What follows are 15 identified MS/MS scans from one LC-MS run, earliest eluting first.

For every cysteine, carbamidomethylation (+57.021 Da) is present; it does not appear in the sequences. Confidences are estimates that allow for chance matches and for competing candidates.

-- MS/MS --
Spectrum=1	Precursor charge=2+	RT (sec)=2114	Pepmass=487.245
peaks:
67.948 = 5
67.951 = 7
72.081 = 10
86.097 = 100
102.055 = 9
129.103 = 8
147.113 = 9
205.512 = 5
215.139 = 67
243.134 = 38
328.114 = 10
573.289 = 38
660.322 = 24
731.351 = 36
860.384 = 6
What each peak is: y1 147.113, y5 573.289, y6 660.322, y7 731.351, b2 243.134, y1-18 129.103, a2 215.139, PDD internal 328.114, immonium V 72.081, immonium L/I 86.097, immonium E 102.055
Best hit: LEASPDDVK
P(correct): 99%

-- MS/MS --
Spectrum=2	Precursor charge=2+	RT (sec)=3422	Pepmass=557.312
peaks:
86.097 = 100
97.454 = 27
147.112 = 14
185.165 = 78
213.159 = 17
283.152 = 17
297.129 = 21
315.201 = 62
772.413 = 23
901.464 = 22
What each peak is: y1 147.112, y3 315.201, y8 772.413, y9 901.464, b2 213.159, a2 185.165, immonium L/I 86.097
Best hit: VLETLGADPAK
P(correct): 90%

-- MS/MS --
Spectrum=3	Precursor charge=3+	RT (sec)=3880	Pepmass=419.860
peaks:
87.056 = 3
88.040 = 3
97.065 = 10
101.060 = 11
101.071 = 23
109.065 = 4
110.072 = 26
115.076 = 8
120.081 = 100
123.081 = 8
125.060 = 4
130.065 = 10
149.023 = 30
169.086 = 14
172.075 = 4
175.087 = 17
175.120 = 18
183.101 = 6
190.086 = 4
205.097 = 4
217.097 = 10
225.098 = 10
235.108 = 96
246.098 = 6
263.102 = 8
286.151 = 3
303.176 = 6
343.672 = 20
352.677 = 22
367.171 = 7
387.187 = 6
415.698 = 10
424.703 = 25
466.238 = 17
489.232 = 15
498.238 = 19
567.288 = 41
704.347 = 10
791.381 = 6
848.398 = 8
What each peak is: y1 175.120, y2 303.176, y3 466.238, y4 567.288, y5 704.347, y5(2+) 352.677, y6 791.381, y7 848.398, y7(2+) 424.703, y8(2+) 498.238, b2 263.102, y2-17 286.151, y5-18(2+) 343.672, y6-18(2+) 387.187, y7-18(2+) 415.698, y8-18(2+) 489.232, a1 88.040, a2 235.108, FG internal 205.097, SH internal 225.098, immonium Q 101.071, immonium H 110.072, immonium F 120.081
Best hit: DFFGSHTYQR
P(correct): 99%

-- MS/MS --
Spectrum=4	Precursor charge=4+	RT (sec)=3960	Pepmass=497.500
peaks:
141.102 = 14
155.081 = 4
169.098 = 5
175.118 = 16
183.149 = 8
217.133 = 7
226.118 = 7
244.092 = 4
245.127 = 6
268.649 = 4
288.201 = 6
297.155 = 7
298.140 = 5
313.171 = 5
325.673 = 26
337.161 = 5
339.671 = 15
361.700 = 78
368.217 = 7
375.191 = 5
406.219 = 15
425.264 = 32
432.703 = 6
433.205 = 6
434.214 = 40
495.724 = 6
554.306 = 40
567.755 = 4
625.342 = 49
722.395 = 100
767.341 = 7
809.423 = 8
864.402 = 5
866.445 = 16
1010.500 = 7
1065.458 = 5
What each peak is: y1 175.118, y2 288.201, y3 425.264, y4 554.306, y5 625.342, y5(2+) 313.171, y6 722.395, y6(2+) 361.700, y7 809.423, y8 866.445, y10 1010.500, y4-18(2+) 268.649, a2 183.149, PA-28 internal 141.102, PG internal 155.081, PA internal 169.098, PF-28 internal 217.133, PGA internal 226.118, ADG internal 244.092, PF internal 245.127, PGAA internal 297.155, PAE internal 298.140, GAAH internal 337.161, PGAAH internal 434.214
Best hit: LPGAAHPFADGSGSPAEHLR
P(correct): 90%

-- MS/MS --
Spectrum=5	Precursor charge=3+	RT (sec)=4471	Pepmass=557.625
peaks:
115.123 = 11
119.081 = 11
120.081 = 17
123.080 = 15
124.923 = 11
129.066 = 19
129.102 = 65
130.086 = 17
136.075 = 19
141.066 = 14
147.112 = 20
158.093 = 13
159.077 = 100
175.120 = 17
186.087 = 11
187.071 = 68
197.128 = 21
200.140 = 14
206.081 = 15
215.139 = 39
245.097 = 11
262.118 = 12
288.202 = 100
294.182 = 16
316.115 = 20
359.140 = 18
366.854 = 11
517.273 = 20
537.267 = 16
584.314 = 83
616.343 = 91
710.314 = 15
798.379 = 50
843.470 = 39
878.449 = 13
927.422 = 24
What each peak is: y1 175.120, y2 288.202, y4 517.273, y5 616.343, y7 843.470, b5 584.314, y1-17 158.093, b8-64 878.449, PM(+15.99)N internal 359.140
Best hit: LRDAQPM(+15.99)NIVNDLR
P(correct): 90%

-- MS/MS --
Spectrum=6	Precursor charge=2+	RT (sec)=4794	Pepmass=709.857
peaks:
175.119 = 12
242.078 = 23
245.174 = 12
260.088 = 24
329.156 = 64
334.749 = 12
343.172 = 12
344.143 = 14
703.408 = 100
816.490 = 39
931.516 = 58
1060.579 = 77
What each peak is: y1 175.119, y7 703.408, y8 816.490, y9 931.516, y10 1060.579, b3 260.088, b3-18 242.078, VED internal 344.143
Best hit: DGSVEDLGTTGVLR
P(correct): 90%

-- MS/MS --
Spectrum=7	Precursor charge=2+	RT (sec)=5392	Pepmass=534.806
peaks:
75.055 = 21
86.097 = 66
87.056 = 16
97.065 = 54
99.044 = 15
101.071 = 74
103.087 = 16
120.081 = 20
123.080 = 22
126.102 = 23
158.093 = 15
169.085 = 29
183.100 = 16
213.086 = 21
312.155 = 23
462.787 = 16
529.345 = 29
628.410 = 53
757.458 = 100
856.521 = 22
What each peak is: y5 529.345, y6 628.410, y7 757.458, y8 856.521, b2 213.086, b3 312.155, y1-17 158.093, immonium L/I 86.097
Best hit: DPVEVVAALR
P(correct): 90%

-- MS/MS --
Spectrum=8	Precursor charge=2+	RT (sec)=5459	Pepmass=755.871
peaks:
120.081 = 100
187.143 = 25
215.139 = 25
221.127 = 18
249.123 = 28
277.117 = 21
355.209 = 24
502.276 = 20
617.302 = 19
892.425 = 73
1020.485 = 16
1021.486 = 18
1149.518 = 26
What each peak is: y3 355.209, y4 502.276, y5 617.302, y7 892.425, y8 1020.485, y9 1149.518, b2 215.139, a2 187.143, TF-28 internal 221.127, TF internal 249.123, FE internal 277.117, immonium F 120.081, y8 M+1 1021.486
Best hit: LTFEQFQDFHAK
P(correct): 99%

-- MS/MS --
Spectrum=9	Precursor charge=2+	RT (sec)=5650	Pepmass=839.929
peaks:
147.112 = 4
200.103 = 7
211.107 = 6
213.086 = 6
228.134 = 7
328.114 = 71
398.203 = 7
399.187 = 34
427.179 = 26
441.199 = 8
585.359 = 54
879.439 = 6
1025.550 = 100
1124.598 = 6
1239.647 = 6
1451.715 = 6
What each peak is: y1 147.112, y5 585.359, y9 1025.550, y10 1124.598, y11 1239.647, y13 1451.715, b2 228.134, b2-17 211.107, PD internal 213.086, PDD internal 328.114, PDDV internal 427.179, PLDD internal 441.199
Best hit: INPDDVPLDDPVLEK
P(correct): 90%

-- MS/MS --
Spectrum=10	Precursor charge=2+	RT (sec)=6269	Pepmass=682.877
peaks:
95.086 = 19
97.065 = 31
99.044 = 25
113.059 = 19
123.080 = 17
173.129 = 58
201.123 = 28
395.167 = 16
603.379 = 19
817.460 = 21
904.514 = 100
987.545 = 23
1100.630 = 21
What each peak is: y5 603.379, y8 904.514, b2 201.123, y9-64 987.545, y10-64 1100.630, a2 173.129
Best hit: TVIM(+15.99)SVDTILTR
P(correct): 90%

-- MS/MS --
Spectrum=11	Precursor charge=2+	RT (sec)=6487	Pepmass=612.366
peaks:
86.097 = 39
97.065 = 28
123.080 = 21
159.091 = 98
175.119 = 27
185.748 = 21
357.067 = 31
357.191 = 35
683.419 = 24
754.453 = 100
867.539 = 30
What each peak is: y1 175.119, y6 683.419, y7 754.453, y8 867.539, b3 357.191, immonium L/I 86.097, immonium W 159.091
Best hit: IGWLAVQPALR
P(correct): 90%

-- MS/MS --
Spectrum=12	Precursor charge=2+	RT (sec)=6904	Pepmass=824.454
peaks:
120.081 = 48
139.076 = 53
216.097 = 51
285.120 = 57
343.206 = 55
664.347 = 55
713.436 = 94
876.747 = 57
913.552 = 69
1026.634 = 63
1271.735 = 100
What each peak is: y3 343.206, y7 713.436, y9 913.552, y10 1026.634, y13 1271.735, immonium F 120.081
Best hit: ATGFSSAITVGSLLPAR
P(correct): 90%

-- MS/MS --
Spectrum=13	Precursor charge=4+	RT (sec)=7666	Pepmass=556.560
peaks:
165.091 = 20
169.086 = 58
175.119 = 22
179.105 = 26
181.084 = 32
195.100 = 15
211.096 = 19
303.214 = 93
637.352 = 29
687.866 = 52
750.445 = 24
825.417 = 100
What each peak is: y1 175.119, y2 303.214, y6 825.417, y11(2+) 687.866, b6 637.352, b7 750.445
Best hit: IESPPILVIEGLHPFYDKR
P(correct): 90%

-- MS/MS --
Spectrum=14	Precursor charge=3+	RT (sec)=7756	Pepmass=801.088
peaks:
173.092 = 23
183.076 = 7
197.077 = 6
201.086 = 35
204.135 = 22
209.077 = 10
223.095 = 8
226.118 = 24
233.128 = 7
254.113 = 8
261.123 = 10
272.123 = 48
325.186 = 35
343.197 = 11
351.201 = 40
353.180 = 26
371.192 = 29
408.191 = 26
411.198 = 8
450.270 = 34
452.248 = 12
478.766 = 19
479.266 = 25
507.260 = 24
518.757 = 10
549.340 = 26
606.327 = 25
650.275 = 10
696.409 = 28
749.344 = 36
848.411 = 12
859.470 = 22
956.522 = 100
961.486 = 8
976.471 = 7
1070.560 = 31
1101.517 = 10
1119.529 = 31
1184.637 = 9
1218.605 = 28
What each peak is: y2 204.135, y3 351.201, y4 450.270, y5 549.340, y6 696.409, y7 859.470, y8 956.522, y8(2+) 478.766, y9 1070.560, b2 201.086, b3 272.123, b4 371.192, b10 1119.529, b11 1218.605, b2-18 183.076, b3-18 254.113, b4-18 353.180, b5-18 452.248, b10-18 1101.517, a2 173.092, a4 343.197, PY-28 internal 233.128, PY internal 261.123, LNP internal 325.186, PYF internal 408.191, PYFV internal 507.260, PYFVV internal 606.327
Best hit: EAAVVYNKEDVLNPYFVVFGK
P(correct): 99%

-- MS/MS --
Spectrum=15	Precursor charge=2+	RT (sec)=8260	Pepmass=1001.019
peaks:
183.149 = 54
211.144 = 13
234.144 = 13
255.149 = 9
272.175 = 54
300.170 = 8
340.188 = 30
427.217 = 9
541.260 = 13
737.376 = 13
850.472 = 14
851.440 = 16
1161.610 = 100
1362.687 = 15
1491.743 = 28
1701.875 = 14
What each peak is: y2 234.144, y6 737.376, y7 850.472, y10 1161.610, y12 1362.687, y13 1491.743, y15 1701.875, y15(2+) 851.440, b2 300.170, a2 272.175, IP-28 internal 183.149, IP internal 211.144, PLE internal 340.188, PLES internal 427.217, PLESN internal 541.260
Best hit: WIPLESNPDVLNEFISK
P(correct): 90%

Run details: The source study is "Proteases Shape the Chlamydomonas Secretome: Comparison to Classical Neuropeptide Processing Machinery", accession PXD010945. This sample is of Chlamydomonas reinhardtii origin. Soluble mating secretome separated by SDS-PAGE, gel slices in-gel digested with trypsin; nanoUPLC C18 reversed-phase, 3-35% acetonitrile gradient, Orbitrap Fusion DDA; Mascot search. Conditions of this sample: material: soluble secretome of mating gametes; extract: SDS-PAGE gel slice, tryptic digest. The digesting enzyme was trypsin. MS instrument: Orbitrap Fusion.